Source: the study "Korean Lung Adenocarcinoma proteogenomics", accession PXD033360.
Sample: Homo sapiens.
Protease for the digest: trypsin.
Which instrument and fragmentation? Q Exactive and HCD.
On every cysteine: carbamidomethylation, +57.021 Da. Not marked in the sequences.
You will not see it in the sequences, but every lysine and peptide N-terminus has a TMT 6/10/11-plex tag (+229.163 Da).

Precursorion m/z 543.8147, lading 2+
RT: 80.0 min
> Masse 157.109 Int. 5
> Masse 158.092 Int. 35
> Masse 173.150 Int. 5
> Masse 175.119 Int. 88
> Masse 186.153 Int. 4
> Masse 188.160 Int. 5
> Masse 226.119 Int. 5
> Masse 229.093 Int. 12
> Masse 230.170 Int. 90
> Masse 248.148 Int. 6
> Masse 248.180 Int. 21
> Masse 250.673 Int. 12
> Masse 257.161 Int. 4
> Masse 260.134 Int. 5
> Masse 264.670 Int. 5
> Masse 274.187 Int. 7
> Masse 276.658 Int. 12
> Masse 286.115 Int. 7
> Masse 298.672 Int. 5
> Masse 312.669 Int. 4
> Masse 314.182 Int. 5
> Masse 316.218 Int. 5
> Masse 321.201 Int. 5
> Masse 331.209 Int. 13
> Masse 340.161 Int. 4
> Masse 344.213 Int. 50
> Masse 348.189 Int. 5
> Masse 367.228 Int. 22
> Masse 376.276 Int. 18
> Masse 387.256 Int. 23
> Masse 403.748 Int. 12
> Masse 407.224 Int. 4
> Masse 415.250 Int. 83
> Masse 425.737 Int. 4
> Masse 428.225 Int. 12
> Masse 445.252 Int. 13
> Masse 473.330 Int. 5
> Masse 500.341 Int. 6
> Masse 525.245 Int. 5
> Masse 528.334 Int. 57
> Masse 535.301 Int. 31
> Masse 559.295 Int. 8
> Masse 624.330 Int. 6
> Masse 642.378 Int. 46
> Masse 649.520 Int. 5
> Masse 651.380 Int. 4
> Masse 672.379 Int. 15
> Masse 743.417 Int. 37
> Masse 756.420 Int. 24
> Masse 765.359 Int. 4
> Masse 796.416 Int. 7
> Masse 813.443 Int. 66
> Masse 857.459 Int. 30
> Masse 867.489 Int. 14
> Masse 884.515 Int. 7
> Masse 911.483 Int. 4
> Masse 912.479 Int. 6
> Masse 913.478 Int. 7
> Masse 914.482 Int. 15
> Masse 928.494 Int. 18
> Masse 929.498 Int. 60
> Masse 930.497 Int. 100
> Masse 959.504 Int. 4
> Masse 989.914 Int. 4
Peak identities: y1 175.119 | y2 274.187 | y3 331.209 | y4 445.252 | y5 559.295 | y6 672.379 | y7 743.417 | b1 344.213 | b2 415.250 | b3 528.334 | b4 642.378 | b5 756.420 | b6 813.443 | y1-H2O 157.109 | y1-NH3 158.092 | y2-NH3 257.161 | y3-NH3 314.182 | y4-NH3 428.225 | b6-NH3 796.416 | a1 316.218 | a2 387.256 | a3 500.341 | prec-NH3++ 535.301 | internal NN 229.093 | internal NNG 286.115 | tag ion 230.170
Assignment: NAINNGVR (99%)
Chemical formula: C42[13C]4H80N15[15N]O14; Theoretical neutral mass: 1085.6144 Da; Precursor mass error: +0.4 ppm; Matched intensity: 62%; Backbone bonds with an ion: 7 of 7; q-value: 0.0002; Species: Homo sapiens; Order not fixed by the main ion series: none